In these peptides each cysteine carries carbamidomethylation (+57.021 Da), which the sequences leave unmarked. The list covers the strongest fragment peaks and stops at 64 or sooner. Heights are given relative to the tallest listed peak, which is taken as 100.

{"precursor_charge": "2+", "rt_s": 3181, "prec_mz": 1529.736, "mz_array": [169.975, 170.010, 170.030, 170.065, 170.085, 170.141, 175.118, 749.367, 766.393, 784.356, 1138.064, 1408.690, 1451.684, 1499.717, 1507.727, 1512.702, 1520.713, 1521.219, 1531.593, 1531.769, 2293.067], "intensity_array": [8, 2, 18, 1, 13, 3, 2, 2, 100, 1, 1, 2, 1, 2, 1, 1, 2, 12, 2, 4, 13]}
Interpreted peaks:
175.118	y1
766.393	y6
1138.064	y18²⁺
1408.690	y22²⁺
784.356	b6
2293.067	b18
749.367	y6-NH3
1507.727	y12-NH3
1520.713	parent-H2O²⁺
1521.219	parent-NH3²⁺
Sequence: [+42.0106]-AELHYQPQHQYPLRYPNDPHQQTR
ID confidence: toss-up, 60%

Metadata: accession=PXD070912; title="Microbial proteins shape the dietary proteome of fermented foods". The peptides result from digestion with trypsin. Fragmentation: HCD; instrument: Orbitrap Exploris 480.